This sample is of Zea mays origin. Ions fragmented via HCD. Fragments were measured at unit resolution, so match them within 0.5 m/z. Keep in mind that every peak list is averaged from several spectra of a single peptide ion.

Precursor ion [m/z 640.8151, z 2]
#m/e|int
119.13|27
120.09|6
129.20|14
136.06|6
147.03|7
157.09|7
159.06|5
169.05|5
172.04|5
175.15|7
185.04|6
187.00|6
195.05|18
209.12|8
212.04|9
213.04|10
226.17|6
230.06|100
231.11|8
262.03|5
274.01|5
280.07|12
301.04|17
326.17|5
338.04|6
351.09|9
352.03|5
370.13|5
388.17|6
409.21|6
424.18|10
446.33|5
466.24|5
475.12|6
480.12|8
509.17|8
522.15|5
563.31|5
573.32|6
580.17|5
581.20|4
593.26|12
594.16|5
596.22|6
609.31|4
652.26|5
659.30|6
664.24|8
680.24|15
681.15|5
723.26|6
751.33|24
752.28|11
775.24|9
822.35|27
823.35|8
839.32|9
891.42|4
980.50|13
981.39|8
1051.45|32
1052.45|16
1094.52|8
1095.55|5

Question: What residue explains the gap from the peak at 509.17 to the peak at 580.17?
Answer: That is a gap of 71.00, so it matches alanine (A) (residue mass 71.04).

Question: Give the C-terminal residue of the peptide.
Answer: N, asparagine.

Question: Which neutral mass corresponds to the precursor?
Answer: Applying (m/z − 1.00728) × 2 yields 1279.616 Da.

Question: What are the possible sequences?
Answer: TQASALEAHAAPN (0.99)

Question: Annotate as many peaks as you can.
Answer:
ion	m/z
b2-18 or y2-18	212.04
b2-17 or y2-17	213.04
y2 or b2	230.06
y3 or b3	301.04
b4-18	370.13
b4	388.17
y5	509.17
y6	580.17
y8	822.35
y8 M+1	823.35
b9-18	891.42
y10 or b10	980.50
y11	1051.45
y11 M+1	1052.45

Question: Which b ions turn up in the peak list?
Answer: b4.